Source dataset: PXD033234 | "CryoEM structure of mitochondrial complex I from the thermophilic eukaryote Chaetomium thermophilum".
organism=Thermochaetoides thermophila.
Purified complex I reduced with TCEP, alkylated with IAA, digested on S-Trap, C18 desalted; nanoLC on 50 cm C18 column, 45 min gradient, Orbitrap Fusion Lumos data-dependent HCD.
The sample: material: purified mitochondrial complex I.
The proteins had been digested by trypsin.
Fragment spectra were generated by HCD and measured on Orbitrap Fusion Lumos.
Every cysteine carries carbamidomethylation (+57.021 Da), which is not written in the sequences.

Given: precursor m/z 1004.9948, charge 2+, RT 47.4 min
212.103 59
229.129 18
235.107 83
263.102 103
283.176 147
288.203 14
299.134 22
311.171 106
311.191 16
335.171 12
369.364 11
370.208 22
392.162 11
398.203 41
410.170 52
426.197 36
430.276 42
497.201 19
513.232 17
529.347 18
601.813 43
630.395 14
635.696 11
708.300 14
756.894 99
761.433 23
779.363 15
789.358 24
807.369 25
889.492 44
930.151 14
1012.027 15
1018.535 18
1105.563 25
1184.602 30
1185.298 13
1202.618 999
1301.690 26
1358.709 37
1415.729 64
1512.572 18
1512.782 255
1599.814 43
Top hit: DFFSPGGVPSEQMTVAALR
ID confidence: 99%
PTMs: none
Precursor error: +1.3 ppm
Share of listed intensity explained: 85%
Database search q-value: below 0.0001
Protein match: Uncharacterized protein (CTHT_0060050, G0SEX6)
Precursor neutral mass: 2007.975 Da
Identified fragments:
1202.618: y11+
1512.782: y15+
311.171: int PGGV
263.102: b2+
756.894: y15++
235.107: a2+
1415.729: y14+
212.103: int PGG
410.170: b3+
889.492: y8+
1599.814: y16+
601.813: y11++
430.276: y4+
1358.709: y13+
1184.602: y11-H2O+
1301.690: y12+
1105.563: y10+
807.369: b8+
789.358: b8-H2O+
761.433: y7+
299.134: int SPGG
497.201: b4+
529.347: y5+
1018.535: y9+
708.300: b7+
630.395: y6+
288.203: y2+
392.162: b3-H2O+